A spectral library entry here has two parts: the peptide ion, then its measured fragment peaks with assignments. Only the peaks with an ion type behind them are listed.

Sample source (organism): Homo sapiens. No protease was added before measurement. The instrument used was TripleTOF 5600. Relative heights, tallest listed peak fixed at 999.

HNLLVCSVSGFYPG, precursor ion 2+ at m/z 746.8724
mz=110.073; intensity=179; ann=immonium H
mz=136.074; intensity=500; ann=immonium Y
mz=173.091; intensity=999; ann=y2
mz=478.283; intensity=204; ann=b4
mz=496.759; intensity=162; ann=b10-H2O 2+
mz=577.350; intensity=398; ann=b5
mz=680.367; intensity=276; ann=b6
mz=749.358; intensity=193; ann=b7-H2O
mz=767.402; intensity=215; ann=b7
mz=813.370; intensity=201; ann=y8
mz=848.438; intensity=206; ann=b8-H2O
mz=866.448; intensity=403; ann=b8
mz=1010.516; intensity=367; ann=b10
mz=1157.584; intensity=305; ann=b11
mz=1292.663; intensity=245; ann=a12
mz=1320.631; intensity=238; ann=b12
mz=1399.663; intensity=171; ann=b13-H2O
Estimated probability: 0.99

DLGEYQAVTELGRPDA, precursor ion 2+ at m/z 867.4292
mz=229.118; intensity=340; ann=b2
mz=286.137; intensity=208; ann=b3
mz=387.185; intensity=160; ann=a4
mz=415.188; intensity=210; ann=b4
mz=515.253; intensity=170; ann=y5
mz=628.346; intensity=256; ann=y6
mz=757.380; intensity=207; ann=y7
mz=777.349; intensity=266; ann=b7
mz=858.387; intensity=168; ann=b8-H2O
mz=858.420; intensity=697; ann=prec-H2O 2+
mz=858.431; intensity=533; ann=y8
mz=876.427; intensity=170; ann=b8
mz=939.471; intensity=165; ann=y9-H2O
mz=957.505; intensity=264; ann=y9
mz=1028.542; intensity=999; ann=y10
mz=1138.614; intensity=149; ann=y11-H2O
mz=1156.599; intensity=376; ann=y11
mz=1319.650; intensity=592; ann=y12
mz=1432.714; intensity=240; ann=b13
Estimated probability: 0.99